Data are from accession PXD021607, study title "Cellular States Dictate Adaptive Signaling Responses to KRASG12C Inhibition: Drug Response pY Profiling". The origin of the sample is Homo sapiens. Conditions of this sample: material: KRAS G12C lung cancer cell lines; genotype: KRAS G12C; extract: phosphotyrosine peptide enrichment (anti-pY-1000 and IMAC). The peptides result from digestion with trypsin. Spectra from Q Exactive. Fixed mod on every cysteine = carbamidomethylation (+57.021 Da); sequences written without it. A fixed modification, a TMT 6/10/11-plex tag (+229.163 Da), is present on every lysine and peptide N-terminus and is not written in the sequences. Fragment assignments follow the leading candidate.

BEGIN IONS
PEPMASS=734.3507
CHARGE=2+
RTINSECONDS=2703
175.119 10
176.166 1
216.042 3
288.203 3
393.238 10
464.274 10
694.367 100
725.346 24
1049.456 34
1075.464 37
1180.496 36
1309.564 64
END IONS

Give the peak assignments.
y(9) at 1075.464 | b(8) at 1180.496 | b(7) at 1049.456 | precursor-H2O(2+) at 725.346 | b(2) at 464.274 | y(1) at 175.119 | b(1) at 393.238 | y(2) at 288.203 | imm(Y(ph)) at 216.042

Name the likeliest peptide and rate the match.
* YAGEVY(ph)GMIR (prob. 99%)

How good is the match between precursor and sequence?
By calculation the m/z is 734.3489, which means an error of +2.5 ppm.